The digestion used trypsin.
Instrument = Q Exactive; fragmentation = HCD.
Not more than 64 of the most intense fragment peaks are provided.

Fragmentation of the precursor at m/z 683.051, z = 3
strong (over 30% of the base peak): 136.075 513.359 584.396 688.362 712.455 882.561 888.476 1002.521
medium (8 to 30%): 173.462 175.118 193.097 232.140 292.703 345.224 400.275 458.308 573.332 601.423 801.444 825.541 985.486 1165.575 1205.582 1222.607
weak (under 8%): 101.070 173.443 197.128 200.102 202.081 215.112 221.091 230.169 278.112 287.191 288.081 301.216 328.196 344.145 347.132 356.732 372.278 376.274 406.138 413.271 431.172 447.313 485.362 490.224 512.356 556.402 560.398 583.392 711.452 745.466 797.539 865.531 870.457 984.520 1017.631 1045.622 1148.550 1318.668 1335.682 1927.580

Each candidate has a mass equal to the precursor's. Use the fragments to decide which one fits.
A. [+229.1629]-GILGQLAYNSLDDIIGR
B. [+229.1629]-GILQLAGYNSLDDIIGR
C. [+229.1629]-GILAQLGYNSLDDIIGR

Select C ([+229.1629]-GILAQLGYNSLDDIIGR). Matching the b and y ions to the spectrum gives 15 for A, 17 for B and 20 for C.

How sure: 0.99
Annotated peaks:
175.118 → y1 +R
232.140 → y2 +G
345.224 → y3 +I
458.308 → y4 +I
573.332 → y5 +D
688.362 → y6 +D
801.444 → y7 +L
888.476 → y8 +S
1002.521 → y9 +N
1165.575 → y10 +Y
1222.607 → y11 +G
1335.682 → y12 +L
287.191 → b1 +[+229.1629]-G
400.275 → b2 +I
513.359 → b3 +L
584.396 → b4 +A
712.455 → b5 +Q
825.541 → b6 +L
882.561 → b7 +G
1045.622 → b8 +Y
215.112 → y2-NH3
328.196 → y3-NH3
985.486 → y9-NH3
1148.550 → y10-NH3
1205.582 → y11-NH3
1318.668 → y12-NH3
865.531 → b7-NH3
372.278 → a2
485.362 → a3
556.402 → a4
797.539 → a6
1017.631 → a8
193.097 → int(GY-CO)
200.102 → int(AQ)
202.081 → int(NS)
221.091 → int(GY)
278.112 → int(YN)
344.145 → int(LDD)
101.070 → imm. Q
136.075 → imm. Y
230.169 → intact tag